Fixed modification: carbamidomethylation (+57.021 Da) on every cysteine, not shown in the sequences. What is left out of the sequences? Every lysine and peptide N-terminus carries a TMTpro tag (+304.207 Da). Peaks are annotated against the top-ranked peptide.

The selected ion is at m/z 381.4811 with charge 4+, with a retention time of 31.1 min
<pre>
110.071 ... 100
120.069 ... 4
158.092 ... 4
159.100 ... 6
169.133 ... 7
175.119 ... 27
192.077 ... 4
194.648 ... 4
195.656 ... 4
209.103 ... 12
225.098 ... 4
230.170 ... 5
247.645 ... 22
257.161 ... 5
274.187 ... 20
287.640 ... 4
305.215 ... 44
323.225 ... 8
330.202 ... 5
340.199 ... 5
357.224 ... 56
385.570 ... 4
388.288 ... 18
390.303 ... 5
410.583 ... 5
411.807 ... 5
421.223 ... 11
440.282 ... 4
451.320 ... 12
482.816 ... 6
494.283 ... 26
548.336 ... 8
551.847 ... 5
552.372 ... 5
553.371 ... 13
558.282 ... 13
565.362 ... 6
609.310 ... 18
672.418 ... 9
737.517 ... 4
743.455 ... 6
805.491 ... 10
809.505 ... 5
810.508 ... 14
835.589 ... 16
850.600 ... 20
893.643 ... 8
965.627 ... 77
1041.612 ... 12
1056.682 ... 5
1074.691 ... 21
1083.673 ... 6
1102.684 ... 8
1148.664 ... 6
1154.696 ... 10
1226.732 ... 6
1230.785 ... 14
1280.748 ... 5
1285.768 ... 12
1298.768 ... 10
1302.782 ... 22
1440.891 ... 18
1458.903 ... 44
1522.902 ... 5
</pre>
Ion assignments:
175.12	y1
274.19	y2
421.22	y3
558.28	y4
850.60	b2
965.63	b3
1102.68	b4
551.85	b4^2
158.09	y1-NH3
257.16	y2-NH3
357.22	y3-CH4SO
494.28	y4-CH4SO
609.31	y5-CH4SO
1041.61	y6-CH4SO
390.30	a1
1074.69	a4
1522.90	precursor
110.07	imm H
305.22	tag ion
Possible sequences:
1) LKDHM[+15.9949]VR (confident, 99%)
Modified residues: oxidation on M5; Elemental formula: C54[13C]14H117N15[15N]4O17S; Matched intensity: 54%; Bonds covered: 5 of 6; Measured neutral mass: 1521.895 Da

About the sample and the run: The sample under study is from Rattus norvegicus. Experimental condition: material: hippocampus; time: young adult (8 weeks old at start); tmt mix: ethanol gavage and water gavage rats; fraction: 14. Proteolysis: trypsin. MS/MS acquired on Q Exactive HF.